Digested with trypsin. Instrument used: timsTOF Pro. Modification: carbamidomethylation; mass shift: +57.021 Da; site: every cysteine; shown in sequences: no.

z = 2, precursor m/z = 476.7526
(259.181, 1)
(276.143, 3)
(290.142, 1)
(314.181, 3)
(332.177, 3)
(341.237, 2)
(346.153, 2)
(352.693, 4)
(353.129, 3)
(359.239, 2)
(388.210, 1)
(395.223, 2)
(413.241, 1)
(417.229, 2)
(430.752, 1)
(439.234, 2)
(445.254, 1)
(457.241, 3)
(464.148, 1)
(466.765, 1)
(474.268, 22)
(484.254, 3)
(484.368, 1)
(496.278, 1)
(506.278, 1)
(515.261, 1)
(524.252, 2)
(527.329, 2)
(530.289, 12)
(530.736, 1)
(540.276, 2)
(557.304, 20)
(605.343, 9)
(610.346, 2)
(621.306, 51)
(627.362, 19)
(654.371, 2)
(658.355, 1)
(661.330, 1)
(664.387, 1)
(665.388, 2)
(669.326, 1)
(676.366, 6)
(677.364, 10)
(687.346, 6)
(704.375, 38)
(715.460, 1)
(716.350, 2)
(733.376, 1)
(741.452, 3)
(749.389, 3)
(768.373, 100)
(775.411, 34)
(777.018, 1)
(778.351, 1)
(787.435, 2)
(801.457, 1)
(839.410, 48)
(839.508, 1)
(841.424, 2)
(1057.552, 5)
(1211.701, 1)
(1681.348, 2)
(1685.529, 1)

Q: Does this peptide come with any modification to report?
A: Reportable modification: yes; oxidation on M4.

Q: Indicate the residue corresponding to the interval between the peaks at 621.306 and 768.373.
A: The match is phenylalanine (F): gap 147.067, residue mass 147.068.

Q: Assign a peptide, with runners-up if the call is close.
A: {"LAFM(ox)DALR": 0.99}

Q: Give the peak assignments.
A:
- y3, 359.239
- y4-NH3, 457.241
- y4, 474.268
- y5-CH4SO, 557.304
- y5, 621.306
- y6-CH4SO, 704.375
- y6, 768.373
- y7-CH4SO, 775.411
- y7, 839.410

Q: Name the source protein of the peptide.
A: EF-hand domain-containing protein (L917_06380, W2LGU1), residues 206 to 213 (other genes whose proteins hold it: 2).

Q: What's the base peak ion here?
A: The ion observed at m/z 768.373 is y6. It represents the last 6 residues (FMDALR), charge 1+.

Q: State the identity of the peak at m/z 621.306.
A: m/z 621.306 is y5: the last 5 residues (MDALR), charge 1+.

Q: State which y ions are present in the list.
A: y3, y4, y5, y6 and y7.